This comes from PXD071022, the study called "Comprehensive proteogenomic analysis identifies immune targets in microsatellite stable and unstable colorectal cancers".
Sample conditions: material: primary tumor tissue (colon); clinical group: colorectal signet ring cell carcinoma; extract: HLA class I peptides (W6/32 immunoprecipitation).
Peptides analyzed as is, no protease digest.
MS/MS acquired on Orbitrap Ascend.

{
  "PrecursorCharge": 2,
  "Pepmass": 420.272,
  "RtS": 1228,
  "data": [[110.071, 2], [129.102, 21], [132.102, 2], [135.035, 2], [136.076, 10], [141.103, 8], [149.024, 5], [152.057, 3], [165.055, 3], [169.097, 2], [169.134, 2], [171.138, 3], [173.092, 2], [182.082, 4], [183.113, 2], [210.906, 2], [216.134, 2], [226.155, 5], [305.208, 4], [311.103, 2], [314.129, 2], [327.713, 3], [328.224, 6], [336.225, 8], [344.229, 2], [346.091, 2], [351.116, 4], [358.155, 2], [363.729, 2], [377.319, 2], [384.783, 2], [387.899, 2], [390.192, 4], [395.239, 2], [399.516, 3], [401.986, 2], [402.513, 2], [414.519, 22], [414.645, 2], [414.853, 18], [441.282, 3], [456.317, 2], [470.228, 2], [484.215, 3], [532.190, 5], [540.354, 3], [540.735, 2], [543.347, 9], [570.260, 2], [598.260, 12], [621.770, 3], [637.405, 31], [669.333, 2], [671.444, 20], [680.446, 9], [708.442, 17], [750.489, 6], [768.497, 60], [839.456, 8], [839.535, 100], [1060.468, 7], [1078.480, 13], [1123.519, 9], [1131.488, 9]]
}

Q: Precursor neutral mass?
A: First m/z − 1.00728, then × 2: 838.529 Da.

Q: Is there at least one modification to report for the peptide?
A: No reportable modification.

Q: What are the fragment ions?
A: 132.102 = y1, 328.224 = y3, 456.317 = y4, 543.347 = y5, 671.444 = y6, 336.225 = y6^2, 768.497 = y7, 169.097 = b2, 708.442 = b7, 327.713 = y6-NH3^2, 750.489 = y7-H2O, 141.103 = a2, 680.446 = a7, 839.535 = precursor, 344.229 = int KSK, 441.282 = int PKSK, 637.405 = int PKSKPV

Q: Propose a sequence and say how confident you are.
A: APKSKPVL
Match probability: 0.99
Close rivals: none close

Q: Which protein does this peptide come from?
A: Pleckstrin homology domain-containing family G member 2 (PLEKHG2, Q9H7P9), residues 434 to 441.

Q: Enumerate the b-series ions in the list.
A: b2 and b7.

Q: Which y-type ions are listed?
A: y1, y3, y4, y5, y6 and y7.